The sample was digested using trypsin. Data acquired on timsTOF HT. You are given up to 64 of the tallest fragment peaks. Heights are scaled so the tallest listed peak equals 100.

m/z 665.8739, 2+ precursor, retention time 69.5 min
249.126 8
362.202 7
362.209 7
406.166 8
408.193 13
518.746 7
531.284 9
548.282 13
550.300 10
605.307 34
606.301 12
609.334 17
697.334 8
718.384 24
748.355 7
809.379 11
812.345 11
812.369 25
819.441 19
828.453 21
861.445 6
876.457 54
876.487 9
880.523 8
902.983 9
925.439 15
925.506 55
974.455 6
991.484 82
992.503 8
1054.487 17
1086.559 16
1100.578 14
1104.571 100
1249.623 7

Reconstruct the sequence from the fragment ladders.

The precursor appears at m/z 665.8739 with charge 2+; its neutral mass is 1329.733 Da.

Beginning at water plus a proton (19.018), read the y ions from the C-terminus:
y ion 362.202: +343.184 = an unresolved gap
y ion 548.282: +186.080 = W
y ion 605.307: +57.025 = G
y ion 718.384: +113.077 = L/I
y ion 819.441: +101.057 = T
y ion 876.457: +57.016 = G
y ion 991.484: +115.027 = D
y ion 1104.571: +113.087 = L/I
Going from the last y ion to the whole peptide (MH+): 226.17 = a mass that would fit L/I + L/I

So far the sequence reads [gap 226.17]LDGTLGW[gap 343.184], with masses in place of the unread parts. I and L are not distinguished.

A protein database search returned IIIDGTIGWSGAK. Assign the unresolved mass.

- II: calculated 226.168, observed 226.17
- SGAK: calculated 343.186, observed 343.184
Total: 1329.729 Da calculated, 1329.733 Da from the precursor.

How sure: high
Ions assigned:
y4: 362.202
y5: 548.282
y6: 605.307
y7: 718.384
y8: 819.441
y9: 876.457
y10: 991.484
y11: 1104.571
y12^2+: 609.334
y10-NH3: 974.455
y11-H2O: 1086.559